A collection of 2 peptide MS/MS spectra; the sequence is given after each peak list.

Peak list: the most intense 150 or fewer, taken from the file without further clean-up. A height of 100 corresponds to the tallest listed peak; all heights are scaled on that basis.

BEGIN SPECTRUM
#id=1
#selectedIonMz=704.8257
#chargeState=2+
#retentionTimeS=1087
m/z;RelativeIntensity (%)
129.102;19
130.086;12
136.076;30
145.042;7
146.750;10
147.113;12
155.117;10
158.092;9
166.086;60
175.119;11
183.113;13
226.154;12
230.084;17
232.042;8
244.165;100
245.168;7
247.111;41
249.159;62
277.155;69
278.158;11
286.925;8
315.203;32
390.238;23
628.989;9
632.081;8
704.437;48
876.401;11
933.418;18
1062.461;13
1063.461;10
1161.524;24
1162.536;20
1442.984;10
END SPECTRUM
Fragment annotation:
* 247.111 = b2
* 1161.524 = y10
* 1162.536 = y10 M+1
* 933.418 = y8
* 1062.461 = y9
* 183.113 = b2-CH4SO
* 876.401 = y7
* 175.119 = y1
* 1063.461 = y9 M+1
* 158.092 = y1-NH3
Sequences that fit:
1. VM[Oxidation]VEGEDETQVR at M+1	strong

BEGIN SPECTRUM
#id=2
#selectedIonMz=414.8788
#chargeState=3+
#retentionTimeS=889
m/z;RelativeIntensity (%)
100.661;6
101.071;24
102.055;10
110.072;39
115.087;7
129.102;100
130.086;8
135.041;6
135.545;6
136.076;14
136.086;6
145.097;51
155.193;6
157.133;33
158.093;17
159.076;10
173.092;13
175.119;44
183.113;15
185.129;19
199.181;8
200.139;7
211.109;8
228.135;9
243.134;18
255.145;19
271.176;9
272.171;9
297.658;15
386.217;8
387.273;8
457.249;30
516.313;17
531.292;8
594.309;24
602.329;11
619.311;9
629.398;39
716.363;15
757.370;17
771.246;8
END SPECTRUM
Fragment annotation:
* 145.097 = a2
* 175.119 = y1
* 110.072 = imm H
* 157.133 = int AL-CO
* 457.249 = y4
* 594.309 = y5
* 185.129 = int AL
* 255.145 = y2-NH3
* 243.134 = int LE
* 158.093 = y1-NH3
* 757.370 = y6
* 297.658 = y5++
* 136.076 = imm Y
* 173.092 = b2
* 102.055 = imm E
* 272.171 = y2
* 386.217 = y3
Sequences that fit:
1. TAALEYHANPR	very strong

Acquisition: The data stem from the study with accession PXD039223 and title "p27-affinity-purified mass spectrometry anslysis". Flag-tagged p27 was expressed in HEK293T cells and immunoprecipitated with anti-Flag antibody to identify p27 post-translational modification sites by mass spectrometry. An IgG immunoprecipitation serves as control. Flag-p27 transfected HEK293T cells; anti-Flag immunoprecipitation versus IgG control; immunoprecipitates analysed on Q Exactive HF; Proteome Discoverer results. Protease: trypsin. The measurements used Q Exactive HF as the mass spectrometer and HCD for fragmentation.